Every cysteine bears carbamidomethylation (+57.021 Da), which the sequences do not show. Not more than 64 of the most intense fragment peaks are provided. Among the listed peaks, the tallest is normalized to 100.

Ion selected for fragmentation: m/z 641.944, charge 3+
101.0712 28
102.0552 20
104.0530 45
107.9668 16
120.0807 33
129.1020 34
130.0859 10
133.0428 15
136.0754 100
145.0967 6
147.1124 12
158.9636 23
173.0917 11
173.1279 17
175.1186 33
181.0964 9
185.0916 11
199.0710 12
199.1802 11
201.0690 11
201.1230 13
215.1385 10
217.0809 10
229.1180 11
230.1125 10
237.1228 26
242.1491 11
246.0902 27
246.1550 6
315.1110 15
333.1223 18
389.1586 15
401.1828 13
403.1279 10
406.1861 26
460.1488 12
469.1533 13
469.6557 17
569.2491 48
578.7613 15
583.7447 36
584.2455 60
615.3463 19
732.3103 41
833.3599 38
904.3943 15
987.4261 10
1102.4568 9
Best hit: MNSLQTEDTATYYCAR
Confidence: very high, 99%
Modifications: only the fixed ones
Intensity explained: 59%
Precursor neutral mass: 1922.810 Da
Fragment annotation: 101.07 immonium Q, 102.06 immonium E, 104.05 immonium M, 133.04 immonium C(cam), 136.08 immonium Y, 145.10 int. TA-CO, 173.09 int. TA, 173.13 int. SL-CO, 175.12 y1, 199.07 int. DT-H2O, 201.12 int. SL, 217.08 int. DT, 230.11 int. QT, 242.15 int. LQ, 246.09 b2, 246.16 y2, 315.11 b3-H2O, 333.12 b3, 389.16 y3-NH3, 406.19 y3, 569.25 y4, 732.31 y5, 833.36 y6, 904.39 y7, 987.43 y8-H2O, 1102.46 y9-H2O

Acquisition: The analysed material came from Rattus norvegicus. Recorded for this sample: method: nanoLC-MS/MS, data-dependent acquisition, label-free. Proteins were subjected to digestion with trypsin.